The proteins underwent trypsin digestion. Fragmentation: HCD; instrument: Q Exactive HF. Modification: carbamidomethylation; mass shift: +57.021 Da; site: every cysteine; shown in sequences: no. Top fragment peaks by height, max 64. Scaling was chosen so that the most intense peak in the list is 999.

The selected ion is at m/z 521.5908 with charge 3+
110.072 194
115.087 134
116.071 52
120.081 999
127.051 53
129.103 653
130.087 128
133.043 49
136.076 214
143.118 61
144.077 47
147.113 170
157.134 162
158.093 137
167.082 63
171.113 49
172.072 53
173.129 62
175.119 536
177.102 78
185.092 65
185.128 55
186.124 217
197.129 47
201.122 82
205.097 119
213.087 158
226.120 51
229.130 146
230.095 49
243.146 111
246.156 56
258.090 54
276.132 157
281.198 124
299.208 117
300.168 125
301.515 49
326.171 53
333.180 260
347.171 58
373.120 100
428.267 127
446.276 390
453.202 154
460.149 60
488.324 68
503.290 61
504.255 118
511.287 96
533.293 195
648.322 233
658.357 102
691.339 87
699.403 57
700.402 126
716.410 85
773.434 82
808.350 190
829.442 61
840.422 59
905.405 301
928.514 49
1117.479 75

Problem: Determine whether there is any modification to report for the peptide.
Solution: No, none to report.

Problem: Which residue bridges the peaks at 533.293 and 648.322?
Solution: Peak-to-peak difference 115.029; matches aspartate (D), residue mass 115.027.

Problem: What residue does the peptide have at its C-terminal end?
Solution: K, lysine.

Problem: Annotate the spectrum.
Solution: 147.113 (y1 +K), 333.180 (y3 +GE), 533.293 (y5 +SI), 648.322 (y6 +D), 808.350 (y7 +C), 905.405 (y8 +P), 453.202 (y8^2), 205.097 (b2 +FG), 446.276 (b4 +KL), 658.357 (b6 +PD), 129.103 (y1-H2O), 130.087 (y1-NH3), 158.093 (b3-H2O^2), 428.267 (b4-H2O), 177.102 (a2), 143.118 (internal IG-CO), 171.113 (internal IG), 173.129 (internal SI-CO), 185.092 (internal PD-CO), 186.124 (internal GK), 201.122 (internal SI), 213.087 (internal PD), 230.095 (internal PC-CO), 258.090 (internal PC), 299.208 (internal GKL), 326.171 (internal LPD), 373.120 (internal DPC), 460.149 (internal PCDS), 120.081 (imm F), 133.043 (imm C(cam))

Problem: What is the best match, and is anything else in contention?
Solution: FGKLPDPCDSIGEK (confidence 0.99)